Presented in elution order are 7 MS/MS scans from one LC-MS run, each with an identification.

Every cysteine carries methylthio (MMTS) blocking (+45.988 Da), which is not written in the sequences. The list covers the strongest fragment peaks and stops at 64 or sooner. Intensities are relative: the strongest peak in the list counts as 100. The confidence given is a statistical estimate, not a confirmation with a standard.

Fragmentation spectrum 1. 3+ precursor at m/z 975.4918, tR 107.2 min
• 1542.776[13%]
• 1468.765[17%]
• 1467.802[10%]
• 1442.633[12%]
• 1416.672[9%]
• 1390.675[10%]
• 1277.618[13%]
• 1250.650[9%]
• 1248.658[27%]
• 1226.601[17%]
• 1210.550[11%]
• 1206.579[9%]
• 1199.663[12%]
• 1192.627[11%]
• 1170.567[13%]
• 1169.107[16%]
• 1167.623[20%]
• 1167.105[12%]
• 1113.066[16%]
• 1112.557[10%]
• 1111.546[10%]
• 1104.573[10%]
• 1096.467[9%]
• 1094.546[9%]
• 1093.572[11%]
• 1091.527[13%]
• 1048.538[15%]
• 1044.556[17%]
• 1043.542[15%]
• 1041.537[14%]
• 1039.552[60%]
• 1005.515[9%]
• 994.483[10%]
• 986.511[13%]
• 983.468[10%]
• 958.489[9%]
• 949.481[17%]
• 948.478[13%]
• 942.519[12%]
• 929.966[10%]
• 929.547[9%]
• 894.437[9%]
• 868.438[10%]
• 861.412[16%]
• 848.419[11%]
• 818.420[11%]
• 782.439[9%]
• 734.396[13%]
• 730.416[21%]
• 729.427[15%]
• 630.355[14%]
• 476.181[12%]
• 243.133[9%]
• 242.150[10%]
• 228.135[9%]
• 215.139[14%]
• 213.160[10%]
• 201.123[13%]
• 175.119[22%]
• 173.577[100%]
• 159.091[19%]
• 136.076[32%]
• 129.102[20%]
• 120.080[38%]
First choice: QASPSQESINQLVYMGFDTVVAEAALR [probable]
Formula: C127H202N34O43S; From protein: NEDD8 ultimate buster 1 (Nub1, P54729)
Peak assignments: immonium F = 120.080 | immonium Y = 136.076 | y1 = 175.119 | y6 = 630.355 | y7 = 729.427 | y9 = 929.547 | y10 = 1044.556 | y12 = 1248.658 | y14 = 1542.776

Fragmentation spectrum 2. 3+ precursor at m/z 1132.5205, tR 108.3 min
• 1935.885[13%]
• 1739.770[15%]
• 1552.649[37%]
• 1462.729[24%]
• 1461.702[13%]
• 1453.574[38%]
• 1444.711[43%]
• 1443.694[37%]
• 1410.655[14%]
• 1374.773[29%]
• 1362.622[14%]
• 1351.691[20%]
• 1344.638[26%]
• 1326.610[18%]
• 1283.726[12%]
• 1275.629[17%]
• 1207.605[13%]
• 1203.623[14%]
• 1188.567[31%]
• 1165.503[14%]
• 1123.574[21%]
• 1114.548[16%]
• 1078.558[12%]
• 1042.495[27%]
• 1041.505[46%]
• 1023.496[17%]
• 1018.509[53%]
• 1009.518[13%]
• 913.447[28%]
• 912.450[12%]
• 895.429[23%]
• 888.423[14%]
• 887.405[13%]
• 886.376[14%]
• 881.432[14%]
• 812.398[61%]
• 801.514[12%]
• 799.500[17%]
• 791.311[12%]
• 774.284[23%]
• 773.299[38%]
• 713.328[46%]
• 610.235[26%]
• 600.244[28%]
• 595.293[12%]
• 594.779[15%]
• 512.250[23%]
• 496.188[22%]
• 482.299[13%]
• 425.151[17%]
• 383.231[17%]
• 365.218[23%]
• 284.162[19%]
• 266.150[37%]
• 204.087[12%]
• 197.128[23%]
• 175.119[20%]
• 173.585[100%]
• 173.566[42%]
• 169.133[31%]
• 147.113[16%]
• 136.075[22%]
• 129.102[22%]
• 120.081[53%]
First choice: DAFEHIVTQFSSVPVSVVSDSYDIYNACEK [confident]
Formula: C150H223N35O51S2; From protein: Nicotinamide phosphoribosyltransferase (Nampt, Q99KQ4)
Peak assignments: immonium F = 120.081 | y1-H2O = 129.102 | immonium Y = 136.075 | y1 = 147.113 | internal VP-CO = 169.133 | internal VP = 197.128 | internal SVP-H2O = 266.150 | internal SVP = 284.162 | internal SVPV = 383.231 | y3 = 425.151 | internal PVSVV = 482.299 | y4 = 496.188 | b9-H2O++ = 512.250 | b10++ = 594.779 | b5 = 600.244 | y5 = 610.235 | b6 = 713.328 | y6 = 773.299 | b7 = 812.398 | y7 = 886.376 | b8-H2O = 895.429 | b8 = 913.447 | b9-H2O = 1023.496 | b9 = 1041.505 | b10 = 1188.567 | b12-H2O = 1344.638 | b12 = 1362.622 | b13-H2O = 1443.694 | y12 = 1453.574 | b13 = 1461.702 | y13 = 1552.649

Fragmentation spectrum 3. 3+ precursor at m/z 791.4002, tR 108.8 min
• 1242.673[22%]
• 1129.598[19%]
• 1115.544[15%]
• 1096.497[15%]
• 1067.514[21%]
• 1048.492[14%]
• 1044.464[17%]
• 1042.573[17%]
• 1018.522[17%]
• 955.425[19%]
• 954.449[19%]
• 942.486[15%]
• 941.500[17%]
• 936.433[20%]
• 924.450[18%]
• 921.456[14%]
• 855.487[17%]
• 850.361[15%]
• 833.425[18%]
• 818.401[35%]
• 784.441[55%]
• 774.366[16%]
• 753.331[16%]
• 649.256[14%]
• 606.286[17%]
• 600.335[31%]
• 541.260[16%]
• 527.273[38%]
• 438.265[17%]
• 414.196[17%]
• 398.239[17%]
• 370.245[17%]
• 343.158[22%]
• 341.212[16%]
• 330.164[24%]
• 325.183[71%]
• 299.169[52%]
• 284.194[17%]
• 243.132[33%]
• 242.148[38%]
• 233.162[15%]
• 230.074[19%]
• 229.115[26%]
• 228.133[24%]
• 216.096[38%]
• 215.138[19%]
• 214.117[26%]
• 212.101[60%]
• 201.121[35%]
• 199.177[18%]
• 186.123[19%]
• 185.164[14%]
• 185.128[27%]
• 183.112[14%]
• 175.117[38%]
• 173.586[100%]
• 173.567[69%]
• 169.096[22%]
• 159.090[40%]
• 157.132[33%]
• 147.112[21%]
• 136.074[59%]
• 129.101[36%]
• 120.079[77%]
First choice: ALNVEPDGTGLTCSLAPNILSQL [probable]
Formula: C101H170N26O35S2; From protein: Peroxiredoxin-5, mitochondrial (Prdx5, P99029)
Peak assignments: a2 = 157.132 | b2 = 185.128 | y2-H2O = 242.148 | y2-NH3 = 243.132 | b3 = 299.169 | y3-NH3 = 330.164 | a4 = 370.245 | b4 = 398.239 | b5 = 527.273 | y7 = 784.441 | y8 = 855.487 | b10-H2O = 936.433 | b10 = 954.449 | b11 = 1067.514

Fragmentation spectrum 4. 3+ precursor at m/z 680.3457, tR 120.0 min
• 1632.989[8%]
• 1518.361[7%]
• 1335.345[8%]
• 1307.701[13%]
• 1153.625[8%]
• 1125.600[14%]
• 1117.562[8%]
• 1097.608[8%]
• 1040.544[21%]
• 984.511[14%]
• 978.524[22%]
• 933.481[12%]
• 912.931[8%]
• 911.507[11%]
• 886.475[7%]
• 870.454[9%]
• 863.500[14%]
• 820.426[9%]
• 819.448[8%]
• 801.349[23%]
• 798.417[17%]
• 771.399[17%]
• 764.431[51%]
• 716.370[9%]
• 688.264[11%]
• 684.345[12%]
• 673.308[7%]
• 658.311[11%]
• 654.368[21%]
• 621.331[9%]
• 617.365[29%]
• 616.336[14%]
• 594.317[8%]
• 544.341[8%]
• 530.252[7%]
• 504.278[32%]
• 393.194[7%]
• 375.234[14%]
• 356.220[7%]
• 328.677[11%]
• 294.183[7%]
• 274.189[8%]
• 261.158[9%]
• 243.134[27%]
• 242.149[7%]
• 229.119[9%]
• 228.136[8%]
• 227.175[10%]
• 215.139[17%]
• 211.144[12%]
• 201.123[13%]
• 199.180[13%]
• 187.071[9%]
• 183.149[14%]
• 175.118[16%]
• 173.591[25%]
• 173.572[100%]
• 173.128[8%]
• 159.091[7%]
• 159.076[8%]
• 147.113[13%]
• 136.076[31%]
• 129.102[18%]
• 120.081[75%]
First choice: AGPSDMELLFDVFLETVR [confident]
Formula: C92H143N21O29S; From protein: Multifunctional protein CAD (Cad, B2RQC6)
Peak assignments: immonium F = 120.081 | y1 = 175.118 | y2 = 274.189 | internal ELL = 356.220 | y3 = 375.234 | y4 = 504.278 | y5 = 617.365 | b7 = 688.264 | y6 = 764.431 | b8 = 801.349 | y7 = 863.500 | y8 = 978.524 | y17++ = 984.511 | y9 = 1125.600

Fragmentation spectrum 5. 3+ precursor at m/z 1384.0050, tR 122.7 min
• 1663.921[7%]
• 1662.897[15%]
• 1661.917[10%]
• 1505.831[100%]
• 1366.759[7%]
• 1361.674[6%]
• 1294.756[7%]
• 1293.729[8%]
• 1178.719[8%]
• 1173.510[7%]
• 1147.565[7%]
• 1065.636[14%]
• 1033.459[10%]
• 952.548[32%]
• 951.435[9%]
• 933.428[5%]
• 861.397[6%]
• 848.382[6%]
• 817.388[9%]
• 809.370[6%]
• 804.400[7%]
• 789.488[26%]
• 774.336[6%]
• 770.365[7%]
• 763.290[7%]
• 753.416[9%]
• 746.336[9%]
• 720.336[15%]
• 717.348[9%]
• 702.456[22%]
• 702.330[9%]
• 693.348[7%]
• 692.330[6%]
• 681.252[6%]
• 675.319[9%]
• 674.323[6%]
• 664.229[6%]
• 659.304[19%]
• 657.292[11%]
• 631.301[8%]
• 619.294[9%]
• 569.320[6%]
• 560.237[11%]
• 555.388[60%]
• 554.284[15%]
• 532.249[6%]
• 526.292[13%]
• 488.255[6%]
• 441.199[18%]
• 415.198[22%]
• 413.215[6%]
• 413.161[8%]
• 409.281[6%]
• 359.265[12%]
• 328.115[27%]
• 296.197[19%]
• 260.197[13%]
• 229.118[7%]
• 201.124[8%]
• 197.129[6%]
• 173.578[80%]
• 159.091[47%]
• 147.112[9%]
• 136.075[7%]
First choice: DIWFGTPEGEFVSMGVISDGNSYGVPDDLLYSFPVVIK [probable]
Formula: C193H281N41O59S; From protein: Malate dehydrogenase, cytoplasmic (Mdh1, P14152)
Peak assignments: immonium Y = 136.075 | y1 = 147.112 | immonium W = 159.091 | internal VP = 197.129 | a2 = 201.124 | b2 = 229.118 | y2 = 260.197 | internal PVV = 296.197 | internal PDD = 328.115 | y3 = 359.265 | internal PVVI = 409.281 | b3 = 415.198 | internal PDDL = 441.199 | internal PDDLL = 554.284 | y5 = 555.388 | internal PEGEF = 560.237 | internal PEGEFV = 659.304 | b6-H2O = 702.330 | y6 = 702.456 | internal PDDLLY = 717.348 | b6 = 720.336 | y13++ = 753.416 | y7 = 789.488 | b7 = 817.388 | y8 = 952.548 | y9 = 1065.636 | y10 = 1178.719 | y13 = 1505.831 | y15 = 1661.917

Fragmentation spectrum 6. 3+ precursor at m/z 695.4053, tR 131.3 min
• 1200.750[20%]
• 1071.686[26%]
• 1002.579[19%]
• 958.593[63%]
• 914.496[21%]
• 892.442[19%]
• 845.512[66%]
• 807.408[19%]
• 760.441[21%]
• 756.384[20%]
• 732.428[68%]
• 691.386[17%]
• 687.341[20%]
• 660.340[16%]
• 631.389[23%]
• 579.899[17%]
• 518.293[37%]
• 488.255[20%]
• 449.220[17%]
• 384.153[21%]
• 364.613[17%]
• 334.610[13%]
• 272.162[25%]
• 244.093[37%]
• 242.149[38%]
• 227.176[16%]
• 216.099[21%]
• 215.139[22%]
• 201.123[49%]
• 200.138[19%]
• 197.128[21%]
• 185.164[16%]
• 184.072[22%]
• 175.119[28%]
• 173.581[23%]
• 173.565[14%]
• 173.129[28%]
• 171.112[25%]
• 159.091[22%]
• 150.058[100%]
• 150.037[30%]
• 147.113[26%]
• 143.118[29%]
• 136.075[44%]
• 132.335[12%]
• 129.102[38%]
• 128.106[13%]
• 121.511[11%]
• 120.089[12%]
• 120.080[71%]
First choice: NESAIVSAIQILLTLLETR [probable]
Formula: C92H162N24O30; From protein: Serine/threonine-protein phosphatase 6 regulatory subunit 3 (Ppp6r3, Q922D4)
Peak assignments: y1 = 175.119 | a2 = 216.099 | b2 = 244.093 | internal SAI = 272.162 | b4-H2O = 384.153 | y4 = 518.293 | y5 = 631.389 | y6 = 732.428 | y7 = 845.512 | y8 = 958.593 | y9 = 1071.686

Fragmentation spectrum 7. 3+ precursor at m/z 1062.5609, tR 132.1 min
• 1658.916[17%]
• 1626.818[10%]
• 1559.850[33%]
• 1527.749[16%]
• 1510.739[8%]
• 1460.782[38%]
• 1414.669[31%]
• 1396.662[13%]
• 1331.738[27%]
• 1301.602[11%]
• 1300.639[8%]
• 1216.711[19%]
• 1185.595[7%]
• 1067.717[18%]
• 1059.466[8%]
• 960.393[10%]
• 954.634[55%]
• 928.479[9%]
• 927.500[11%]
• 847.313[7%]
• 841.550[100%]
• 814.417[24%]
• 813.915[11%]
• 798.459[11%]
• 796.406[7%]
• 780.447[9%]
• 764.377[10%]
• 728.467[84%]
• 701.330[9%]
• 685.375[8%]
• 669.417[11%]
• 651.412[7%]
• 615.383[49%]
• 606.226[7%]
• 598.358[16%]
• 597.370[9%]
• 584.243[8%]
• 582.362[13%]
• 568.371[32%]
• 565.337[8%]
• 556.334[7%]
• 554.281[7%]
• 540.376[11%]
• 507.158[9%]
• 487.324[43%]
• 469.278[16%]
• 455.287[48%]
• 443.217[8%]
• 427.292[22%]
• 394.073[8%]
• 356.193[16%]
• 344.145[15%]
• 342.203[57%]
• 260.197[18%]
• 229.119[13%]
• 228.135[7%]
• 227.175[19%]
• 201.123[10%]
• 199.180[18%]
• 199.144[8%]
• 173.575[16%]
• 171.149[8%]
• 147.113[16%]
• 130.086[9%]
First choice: LLDIITEEGNSDGGIVVEDCLILLQNLLK [confident]
Formula: C139H237N33O47S2; From protein: General vesicular transport factor p115 (Uso1, Q9Z1Z0)
Peak assignments: y1-NH3 = 130.086 | y1 = 147.113 | internal VV-CO = 171.149 | internal VV = 199.144 | a2 = 199.180 | internal LD-CO = 201.123 | b2 = 227.175 | internal NL = 228.135 | internal LD = 229.119 | y2 = 260.197 | b3 = 342.203 | internal VED = 344.145 | internal LQN = 356.193 | internal EDC = 394.073 | a4 = 427.292 | internal VVED = 443.217 | b4 = 455.287 | internal LLQN = 469.278 | y4 = 487.324 | internal EDCL = 507.158 | a5 = 540.376 | b5 = 568.371 | y5-NH3 = 598.358 | y5 = 615.383 | b6-H2O = 651.412 | b6 = 669.417 | y6 = 728.467 | b7-H2O = 780.447 | b7 = 798.459 | y7 = 841.550 | b8 = 927.500 | y8 = 954.634 | y9 = 1067.717 | b11 = 1185.595 | y10 = 1216.711 | y11 = 1331.738 | b14-H2O = 1396.662 | b14 = 1414.669 | y12 = 1460.782 | b15-NH3 = 1510.739 | b15 = 1527.749 | y13 = 1559.850 | b16 = 1626.818 | y14 = 1658.916

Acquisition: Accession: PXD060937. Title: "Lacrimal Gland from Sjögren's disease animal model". The sample was sourced from Mus musculus. The proteins were cleaved with trypsin. Recorded with HCD fragmentation (instrument: Orbitrap Fusion ETD).